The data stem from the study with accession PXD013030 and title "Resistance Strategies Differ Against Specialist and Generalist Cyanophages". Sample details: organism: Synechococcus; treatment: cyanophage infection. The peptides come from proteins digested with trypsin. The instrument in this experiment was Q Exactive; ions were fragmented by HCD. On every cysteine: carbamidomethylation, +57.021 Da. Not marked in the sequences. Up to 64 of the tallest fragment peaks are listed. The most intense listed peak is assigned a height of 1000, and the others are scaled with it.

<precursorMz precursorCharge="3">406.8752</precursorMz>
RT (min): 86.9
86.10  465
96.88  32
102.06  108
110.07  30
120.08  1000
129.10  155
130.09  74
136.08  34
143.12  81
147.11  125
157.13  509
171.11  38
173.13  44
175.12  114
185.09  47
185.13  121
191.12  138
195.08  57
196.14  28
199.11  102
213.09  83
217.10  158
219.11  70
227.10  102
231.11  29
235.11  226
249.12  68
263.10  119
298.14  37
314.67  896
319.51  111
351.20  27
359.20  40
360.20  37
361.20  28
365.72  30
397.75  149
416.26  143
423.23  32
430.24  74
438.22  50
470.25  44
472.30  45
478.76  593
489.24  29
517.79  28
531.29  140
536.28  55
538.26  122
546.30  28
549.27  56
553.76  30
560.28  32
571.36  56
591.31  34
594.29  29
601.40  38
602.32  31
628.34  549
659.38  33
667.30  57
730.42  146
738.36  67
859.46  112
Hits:
* FDPEAIRNEK (99%)
Monoisotopic mass: 1217.6041 Da
Explained intensity: 43%
Observed mass: 1217.604 Da
Peak identities:
| m/z | ion |
|---|---|
| 147.11 | y1 |
| 546.30 | y4 |
| 659.38 | y5 |
| 730.42 | y6 |
| 365.72 | y6^2 |
| 859.46 | y7 |
| 430.24 | y7^2 |
| 478.76 | y8^2 |
| 319.51 | y8^3 |
| 536.28 | y9^2 |
| 263.10 | b2 |
| 129.10 | y1-18 |
| 130.09 | y1-17 |
| 470.25 | y8-17^2 |
| 235.11 | a2 |
| 298.14 | PEA internal |
| 86.10 | imm L/I |
| 102.06 | imm E |
| 120.08 | imm F |